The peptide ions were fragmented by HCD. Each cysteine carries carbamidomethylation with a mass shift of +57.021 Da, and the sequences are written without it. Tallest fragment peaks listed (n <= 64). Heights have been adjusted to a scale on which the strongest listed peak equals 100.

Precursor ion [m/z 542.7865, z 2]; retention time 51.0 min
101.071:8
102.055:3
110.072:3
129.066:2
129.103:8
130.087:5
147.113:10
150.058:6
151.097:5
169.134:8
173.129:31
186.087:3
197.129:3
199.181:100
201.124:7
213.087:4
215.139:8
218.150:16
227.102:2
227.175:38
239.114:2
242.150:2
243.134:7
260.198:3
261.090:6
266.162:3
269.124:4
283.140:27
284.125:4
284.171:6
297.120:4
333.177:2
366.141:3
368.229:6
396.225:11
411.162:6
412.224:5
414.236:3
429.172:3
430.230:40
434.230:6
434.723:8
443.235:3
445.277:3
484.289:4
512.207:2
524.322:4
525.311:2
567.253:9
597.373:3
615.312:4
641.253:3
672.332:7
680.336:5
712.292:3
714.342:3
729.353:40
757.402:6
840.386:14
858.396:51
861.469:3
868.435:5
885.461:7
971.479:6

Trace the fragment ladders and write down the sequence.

Precursor: m/z 542.7865; charge: 2+; neutral mass: 1083.558 Da.

In the y series, reading runs from the C-terminus and begins at water plus a proton (19.018):
y1 147.113: +128.095 = K
y2 218.150: +71.037 = A
y3 333.177: +115.027 = D
y4 430.230: +97.053 = P
y6 615.312: +185.082 = a mass that would fit A + N, or G + Q
y7 672.332: +57.020 = G
y8 729.353: +57.021 = G
y9 858.396: +129.043 = E
y10 971.479: +113.083 = L/I
Mass difference, last y ion to MH+: 113.09 = L/I

Reading, N- to C-terminus: LLEGG[185.082 Da]PDAK (unresolved stretches are given as masses). L = Leu or Ile.

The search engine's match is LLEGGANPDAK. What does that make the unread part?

AN accounts for the 185.082 gap (calc. 185.080).
Calculated mass 1083.556 Da; observed 1083.558 Da.

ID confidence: firm
Labelled peaks: 199.181 [a2]; 858.396 [y9]; 430.230 [y4]; 729.353 [y8]; 227.175 [b2]; 283.140 [int(ANP)]; 218.150 [y2]; 840.386 [y9-H2O]; 147.113 [y1]; 129.103 [y1-H2O]; 101.071 [int(GA-CO)]; 215.139 [int(LE-CO)]; 672.332 [y7]; 201.124 [y2-NH3]; 243.134 [int(LE)]; 971.479 [y10]; 130.087 [y1-NH3]; 213.087 [int(PD)]; 284.125 [int(PDA)]; 615.312 [y6]; 186.087 [int(AN)]; 102.055 [imm. E]; 129.066 [int(GA)]; 333.177 [y3]